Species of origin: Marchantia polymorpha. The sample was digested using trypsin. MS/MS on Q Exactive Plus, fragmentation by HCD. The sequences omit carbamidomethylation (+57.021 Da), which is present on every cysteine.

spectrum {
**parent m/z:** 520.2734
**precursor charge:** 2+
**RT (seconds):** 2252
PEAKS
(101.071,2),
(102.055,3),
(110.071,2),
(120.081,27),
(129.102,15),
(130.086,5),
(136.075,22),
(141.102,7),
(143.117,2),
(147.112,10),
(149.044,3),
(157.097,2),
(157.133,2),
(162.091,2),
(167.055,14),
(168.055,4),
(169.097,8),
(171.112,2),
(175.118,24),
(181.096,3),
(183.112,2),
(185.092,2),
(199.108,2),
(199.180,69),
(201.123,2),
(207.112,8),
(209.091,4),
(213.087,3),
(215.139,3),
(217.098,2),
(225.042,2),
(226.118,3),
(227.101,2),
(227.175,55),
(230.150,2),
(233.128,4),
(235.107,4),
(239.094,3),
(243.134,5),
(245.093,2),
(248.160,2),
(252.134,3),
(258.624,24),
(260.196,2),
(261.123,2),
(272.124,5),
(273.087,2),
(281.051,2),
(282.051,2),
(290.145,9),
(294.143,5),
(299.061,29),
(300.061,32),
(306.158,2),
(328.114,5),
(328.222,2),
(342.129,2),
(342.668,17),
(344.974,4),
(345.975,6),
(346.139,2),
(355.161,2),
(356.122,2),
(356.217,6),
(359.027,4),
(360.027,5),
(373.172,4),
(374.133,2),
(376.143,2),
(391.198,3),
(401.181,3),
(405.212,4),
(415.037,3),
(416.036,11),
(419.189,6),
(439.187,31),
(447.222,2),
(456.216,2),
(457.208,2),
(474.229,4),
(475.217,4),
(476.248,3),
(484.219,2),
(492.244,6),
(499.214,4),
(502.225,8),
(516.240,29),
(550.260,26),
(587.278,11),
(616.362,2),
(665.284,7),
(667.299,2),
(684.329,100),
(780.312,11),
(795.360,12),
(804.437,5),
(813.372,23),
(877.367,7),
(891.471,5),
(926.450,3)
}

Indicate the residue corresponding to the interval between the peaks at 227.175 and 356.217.
The interval measures 129.042 and matches glutamate (E), residue mass 129.043.

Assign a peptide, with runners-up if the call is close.
LLEPAPEDR
Match confidence: 0.99

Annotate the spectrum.
Imm-E 102.06 | int PA-28 141.10 | int PA 169.10 | y1 175.12 | int EP-28 199.11 | a2 199.18 | int EP-18 209.09 | int LE-28 215.14 | int EP 227.10 | b2 227.18 | int LE 243.13 | y4^2+ 258.62 | y2 290.15 | y5^2+ 294.14 | a3 328.22 | int PED 342.13 | y6^2+ 342.67 | b3 356.22 | y3-18 401.18 | y3 419.19 | y4-17 499.21 | y4 516.24 | y5 587.28 | y6-17 667.30 | y6 684.33 | y7-18 795.36 | y7 813.37 | y8 926.45